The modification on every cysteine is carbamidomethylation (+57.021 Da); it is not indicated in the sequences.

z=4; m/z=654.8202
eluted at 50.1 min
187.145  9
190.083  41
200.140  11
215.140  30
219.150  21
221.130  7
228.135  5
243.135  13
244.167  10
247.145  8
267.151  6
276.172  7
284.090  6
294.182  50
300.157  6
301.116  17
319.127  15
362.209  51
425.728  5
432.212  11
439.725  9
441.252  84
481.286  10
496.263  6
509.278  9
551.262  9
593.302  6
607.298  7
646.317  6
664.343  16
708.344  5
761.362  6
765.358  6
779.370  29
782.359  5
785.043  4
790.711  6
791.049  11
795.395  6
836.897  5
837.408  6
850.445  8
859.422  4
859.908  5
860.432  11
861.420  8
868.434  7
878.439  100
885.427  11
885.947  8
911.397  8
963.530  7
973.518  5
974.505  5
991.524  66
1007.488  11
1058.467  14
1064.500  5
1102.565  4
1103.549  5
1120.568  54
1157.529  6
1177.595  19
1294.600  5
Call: VFTFTHNPHQLHVFETCYNPK, 0.90
Molecular formula: C121H170N32O32S
Error: +5.2 ppm
Bonds covered: 9 of 20
Protein match: WD repeat domain phosphoinositide-interacting protein 3 (WDR45B, Q5MNZ6)
Neutral mass: 2615.252 Da
Order taken from the database: V1-F2, T3-N7, H9-L11, T16-N19, P20-K21
Assigned peaks: {"a2": 219.150, "y2": 244.167, "b2": 247.145, "y6": 782.359, "y19+++": 790.711, "y19+++ 13C": 791.049, "y13++": 836.897, "y14++": 885.427, "y7": 911.397, "y8": 1058.467, "b9-NH3": 1064.500, "y9": 1157.529, "y10": 1294.600}

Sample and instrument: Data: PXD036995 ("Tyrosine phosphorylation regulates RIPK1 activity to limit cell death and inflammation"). Organism: Homo sapiens. Protease for the digest: trypsin. Spectra were recorded on Orbitrap Fusion using HCD fragmentation.